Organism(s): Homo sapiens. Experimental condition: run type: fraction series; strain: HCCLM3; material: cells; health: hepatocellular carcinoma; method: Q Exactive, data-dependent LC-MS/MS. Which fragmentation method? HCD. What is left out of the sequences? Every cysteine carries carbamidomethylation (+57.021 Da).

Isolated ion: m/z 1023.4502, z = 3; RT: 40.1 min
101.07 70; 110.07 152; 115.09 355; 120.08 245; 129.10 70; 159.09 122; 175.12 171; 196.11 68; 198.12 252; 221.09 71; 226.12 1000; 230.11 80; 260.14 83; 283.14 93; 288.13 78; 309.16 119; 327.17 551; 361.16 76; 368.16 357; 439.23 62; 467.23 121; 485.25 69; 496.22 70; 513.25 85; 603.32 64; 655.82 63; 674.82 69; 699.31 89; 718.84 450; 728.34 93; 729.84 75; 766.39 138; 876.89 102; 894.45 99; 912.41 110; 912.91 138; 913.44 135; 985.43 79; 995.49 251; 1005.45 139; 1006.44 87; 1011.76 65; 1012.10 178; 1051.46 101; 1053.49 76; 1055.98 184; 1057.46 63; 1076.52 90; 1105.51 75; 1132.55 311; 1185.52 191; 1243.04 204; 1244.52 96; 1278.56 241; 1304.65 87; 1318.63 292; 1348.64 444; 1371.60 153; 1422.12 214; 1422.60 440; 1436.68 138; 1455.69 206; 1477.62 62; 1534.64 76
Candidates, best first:
1) PQTWADCVTWACHHWHTQYSNNIR [almost certain]
Modifications: only the fixed ones | Calculated mass: 3067.3355 Da | Bonds covered: 18 of 23 | Taxon: Homo sapiens | Neutral mass: 3067.329 Da | Stretches of unproven order: P1-Q2, C12-H13, S20-I23
Assigned peaks: 175.12 is y1 +R, 603.32 is y5, 766.39 is y6 +Y, 894.45 is y7 +Q, 995.49 is y8 +T, 1132.55 is y9 +H, 1318.63 is y10 +W, 1455.69 is y11 +H, 728.34 is y11^2+, 876.89 is y13^2+ +CH, 912.41 is y14^2+ +A, 1005.45 is y15^2+ +W, 1055.98 is y16^2+ +T, 1105.51 is y17^2+ +V, 1185.52 is y18^2+ +C, 1243.04 is y19^2+ +D, 1278.56 is y20^2+ +A, 1371.60 is y21^2+ +W, 1422.12 is y22^2+ +T, 226.12 is b2 +PQ, 327.17 is b3 +T, 513.25 is b4 +W, 699.31 is b6 +AD, 1477.62 is y23-NH3^2+, 309.16 is b3-H2O, 496.22 is b4-NH3, 198.12 is a2, 485.25 is a4, 230.11 is internal QT, 260.14 is internal TW-CO, 288.13 is internal TW, 101.07 is imm. Q, 110.07 is imm. H, 159.09 is imm. W, 912.91 is y14^2+ isotope